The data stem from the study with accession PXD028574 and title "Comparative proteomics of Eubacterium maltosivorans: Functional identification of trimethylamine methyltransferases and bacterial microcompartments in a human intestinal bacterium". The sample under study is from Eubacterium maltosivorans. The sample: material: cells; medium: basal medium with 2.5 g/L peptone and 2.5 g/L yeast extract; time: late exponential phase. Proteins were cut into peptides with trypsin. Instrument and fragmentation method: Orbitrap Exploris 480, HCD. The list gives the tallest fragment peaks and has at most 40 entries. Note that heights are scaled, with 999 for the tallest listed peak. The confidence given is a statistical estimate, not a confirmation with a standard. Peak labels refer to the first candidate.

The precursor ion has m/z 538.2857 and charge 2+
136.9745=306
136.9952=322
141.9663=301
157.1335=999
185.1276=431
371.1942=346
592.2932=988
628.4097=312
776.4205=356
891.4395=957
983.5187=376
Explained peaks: 157.1335: a2, 185.1276: b2, 371.1942: b4, 592.2932: y5, 776.4205: y7, 891.4395: y8
Suggested sequence: LADAITENTK
Probability correct: 90%
Next best: nothing close
Error: +1.1 ppm; Bond coverage: 4 of 9; Source protein: DegT/DnrJ/EryC1/StrS family aminotransferase (CPZ25_005860, A0A4P9C8B2); Observed mass: 1074.557 Da; Order not fixed by the main ion series: L1-A2, T6-K10